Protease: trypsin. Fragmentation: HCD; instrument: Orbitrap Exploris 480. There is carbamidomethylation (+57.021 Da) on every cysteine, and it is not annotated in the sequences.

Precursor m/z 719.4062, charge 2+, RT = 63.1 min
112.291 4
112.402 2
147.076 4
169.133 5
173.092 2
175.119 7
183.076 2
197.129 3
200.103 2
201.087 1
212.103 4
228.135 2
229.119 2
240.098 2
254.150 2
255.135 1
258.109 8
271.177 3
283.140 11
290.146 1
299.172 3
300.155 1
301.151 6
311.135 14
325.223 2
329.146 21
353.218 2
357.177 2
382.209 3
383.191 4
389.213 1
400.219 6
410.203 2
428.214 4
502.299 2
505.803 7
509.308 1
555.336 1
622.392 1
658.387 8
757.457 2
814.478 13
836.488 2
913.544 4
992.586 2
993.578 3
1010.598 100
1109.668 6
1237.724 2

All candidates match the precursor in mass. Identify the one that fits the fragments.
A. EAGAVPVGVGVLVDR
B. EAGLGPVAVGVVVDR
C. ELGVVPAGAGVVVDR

Choose A, EAGAVPVGVGVLVDR. Matching b and y ions: 17 for A, 11 for B and 4 for C.

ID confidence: very high, 99%
Ions assigned: 175.119 y1+, 290.146 y2+, 389.213 y3+, 502.299 y4+, 658.387 y6+, 757.457 y7+, 814.478 y8+, 913.544 y9+, 1010.598 y10+, 505.803 y10++, 1109.668 y11+, 555.336 y11++, 1237.724 y13+, 201.087 b2+, 258.109 b3+, 329.146 b4+, 428.214 b5+, 992.586 y10-H2O+, 993.578 y10-NH3+, 183.076 b2-H2O+, 240.098 b3-H2O+, 311.135 b4-H2O+, 410.203 b5-H2O+, 173.092 a2+, 301.151 a4+, 400.219 a5+, 169.133 internal VP-CO, 197.129 internal VP, 200.103 internal AGA, 228.135 internal GAV, 254.150 internal PVG, 299.172 internal AGAV, 353.218 internal VPVG, 509.308 internal PVGVGV